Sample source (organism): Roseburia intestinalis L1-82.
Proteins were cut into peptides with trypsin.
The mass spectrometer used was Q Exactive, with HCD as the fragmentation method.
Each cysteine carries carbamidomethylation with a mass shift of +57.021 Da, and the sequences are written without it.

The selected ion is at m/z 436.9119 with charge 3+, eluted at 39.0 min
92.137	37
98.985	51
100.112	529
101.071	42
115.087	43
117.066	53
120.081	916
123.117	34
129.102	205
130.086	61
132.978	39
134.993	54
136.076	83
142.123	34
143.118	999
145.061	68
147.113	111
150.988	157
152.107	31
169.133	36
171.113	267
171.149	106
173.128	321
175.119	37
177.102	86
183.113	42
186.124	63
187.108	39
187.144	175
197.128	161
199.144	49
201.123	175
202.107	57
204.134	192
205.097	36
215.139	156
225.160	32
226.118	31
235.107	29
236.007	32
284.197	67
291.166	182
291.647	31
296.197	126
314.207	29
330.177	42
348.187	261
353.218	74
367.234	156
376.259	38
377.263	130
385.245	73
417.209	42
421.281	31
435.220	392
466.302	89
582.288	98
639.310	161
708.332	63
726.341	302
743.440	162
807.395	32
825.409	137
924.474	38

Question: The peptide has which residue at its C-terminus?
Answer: Residue: lysine (K).

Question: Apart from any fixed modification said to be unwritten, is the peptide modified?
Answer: No.

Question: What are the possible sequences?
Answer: GILTVVSGFSGSGK - confident, 99%

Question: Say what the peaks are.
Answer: 117.066 SG-CO internal, 120.081 imm(F), 129.102 y1-H2O, 130.086 y1-NH3, 143.118 a2, 145.061 SG internal, 147.113 y1, 171.113 b2, 171.149 VV-CO internal, 173.128 TV-CO internal, 177.102 GF-CO internal, 183.113 TV-H2O internal, 186.124 y2-H2O, 187.108 y2-NH3, 187.144 LT-CO internal, 197.128 LT-H2O internal, 199.144 VV internal, 201.123 TV internal, 204.134 y2, 205.097 GF internal, 215.139 LT internal, 235.107 FS internal, 284.197 b3, 291.166 y3, 291.647 y6++, 296.197 LTV-H2O internal, 314.207 LTV internal, 330.177 y4-H2O, 348.187 y4, 367.234 b4-H2O, 385.245 b4, 417.209 y5-H2O, 435.220 y5, 466.302 b5-H2O, 582.288 y6, 639.310 y7, 708.332 y8-H2O, 726.341 y8, 807.395 y9-H2O, 825.409 y9, 924.474 y10

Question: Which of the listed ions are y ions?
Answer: y1, y2, y3, y4, y5, y6, y7, y8, y9 and y10.

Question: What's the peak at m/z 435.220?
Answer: Ion: y5. m/z: 435.220. Corresponds to the last 5 residues (SGSGK), charge 1+.